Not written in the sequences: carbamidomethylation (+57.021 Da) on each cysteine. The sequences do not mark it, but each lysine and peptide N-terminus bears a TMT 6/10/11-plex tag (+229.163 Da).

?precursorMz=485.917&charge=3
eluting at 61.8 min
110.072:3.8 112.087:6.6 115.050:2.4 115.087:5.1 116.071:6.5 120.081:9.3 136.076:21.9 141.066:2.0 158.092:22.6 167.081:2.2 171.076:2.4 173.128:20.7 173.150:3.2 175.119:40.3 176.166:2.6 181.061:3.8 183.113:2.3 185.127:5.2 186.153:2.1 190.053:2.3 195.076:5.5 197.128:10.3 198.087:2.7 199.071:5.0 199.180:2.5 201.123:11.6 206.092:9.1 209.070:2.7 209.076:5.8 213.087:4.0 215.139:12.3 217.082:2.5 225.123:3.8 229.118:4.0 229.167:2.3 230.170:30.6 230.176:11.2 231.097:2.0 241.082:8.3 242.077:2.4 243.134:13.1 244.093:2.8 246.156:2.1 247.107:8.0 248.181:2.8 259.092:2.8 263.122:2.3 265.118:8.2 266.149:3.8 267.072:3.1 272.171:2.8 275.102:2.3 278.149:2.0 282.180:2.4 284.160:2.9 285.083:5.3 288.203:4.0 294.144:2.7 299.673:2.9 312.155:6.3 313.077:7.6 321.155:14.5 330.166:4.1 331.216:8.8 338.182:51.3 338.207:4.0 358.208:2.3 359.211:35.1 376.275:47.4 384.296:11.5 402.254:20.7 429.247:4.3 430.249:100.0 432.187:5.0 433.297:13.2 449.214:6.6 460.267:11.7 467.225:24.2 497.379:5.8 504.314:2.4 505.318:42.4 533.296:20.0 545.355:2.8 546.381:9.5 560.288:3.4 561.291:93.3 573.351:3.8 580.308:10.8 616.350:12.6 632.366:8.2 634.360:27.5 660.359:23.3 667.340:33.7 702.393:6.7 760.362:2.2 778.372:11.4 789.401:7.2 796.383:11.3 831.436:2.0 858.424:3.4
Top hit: EAMVESIEYR
Probability correct: 99%
Modified residues: only the fixed ones
Formula: C60[13C]4H103N14[15N]O21S
Calculated monoisotopic mass: 1454.7278 Da
Matched intensity: 63%
Order not fixed by the main ion series: none
Fragment annotation: b2+ = 430.25, b3+ = 561.29, y2+ = 338.18, y1+ = 175.12, b1+ = 359.21, y5+ = 667.34, cleaved tag = 230.17, y3+ = 467.23, b4+ = 660.36, y1-NH3+ = 158.09, Imm-Y = 136.08, a2+ = 402.25, int. SI-CO = 173.13, a3+ = 533.30, y2-NH3+ = 321.16, int. IE = 243.13, int. IE-CO = 215.14, int. SI = 201.12, y6-H2O+ = 778.37, y6+ = 796.38, y4+ = 580.31, a1+ = 331.22, a4+ = 632.37, b5+ = 789.40, y3-H2O+ = 449.21, Imm-R-NH3 = 112.09, int. ESI-H2O = 312.16, int. ES-H2O = 199.07, int. ESI = 330.17, int. VE = 229.12, int. IE-H2O = 225.12, b6-H2O+ = 858.42, int. ES = 217.08, int. SI-H2O = 183.11

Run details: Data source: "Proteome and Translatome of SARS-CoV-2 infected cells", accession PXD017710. The origin of the sample is Homo sapiens. Human cells were infected with SARS-CoV-2 and their proteome and translatome were profiled at 2, 6, 10 and 24 hours after infection. Samples were multiplexed with TMT labelling, with a bridge channel of control sample, and the pooled multiplex was fractionated by high-pH reversed-phase chromatography. The sample: run type: fraction series; material: cells; fraction: 1. Enzymatic digestion was performed using trypsin. Spectra were recorded on Q Exactive HF using HCD fragmentation.